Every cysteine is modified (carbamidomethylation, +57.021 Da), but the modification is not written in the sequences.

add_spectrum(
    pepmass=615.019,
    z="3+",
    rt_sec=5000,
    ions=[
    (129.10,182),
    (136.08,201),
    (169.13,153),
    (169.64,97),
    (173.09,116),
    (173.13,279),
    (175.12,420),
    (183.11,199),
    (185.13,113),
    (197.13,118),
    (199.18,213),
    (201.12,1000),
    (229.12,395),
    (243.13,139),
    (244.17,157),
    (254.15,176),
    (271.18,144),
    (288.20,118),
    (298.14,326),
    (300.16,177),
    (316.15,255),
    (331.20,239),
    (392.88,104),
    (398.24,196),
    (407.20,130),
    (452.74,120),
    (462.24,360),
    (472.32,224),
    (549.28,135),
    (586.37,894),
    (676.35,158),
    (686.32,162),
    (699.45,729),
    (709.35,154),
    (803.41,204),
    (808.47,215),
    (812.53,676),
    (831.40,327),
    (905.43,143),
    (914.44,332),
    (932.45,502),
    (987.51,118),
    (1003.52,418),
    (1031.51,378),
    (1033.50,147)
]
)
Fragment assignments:
175.12	y1+ +R
288.20	y2+ +L
472.32	y4+ +AL
586.37	y5+ +N
699.45	y6+ +L
812.53	y7+ +L
229.12	b2+ +DL
831.40	b7+
932.45	b8+ +T
1031.51	b9+ +V
271.18	y2-NH3+
407.20	b7-H2O++
914.44	b8-H2O+
201.12	a2+
803.41	a7+
1003.52	a9+
185.13	internal-AL
136.08	Imm-Y
Top hit: DLYRPGETVLLNALLR (99%)
Molecular formula: C83H139N23O24; Calculated mass: 1842.0363 Da; Intensity explained: 60%; Backbone bonds with an ion: 9 of 15; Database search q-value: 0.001; Precursor neutral mass: 1842.035 Da

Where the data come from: Protein cleavage by trypsin. Instrument: Q Exactive (fragmentation by HCD).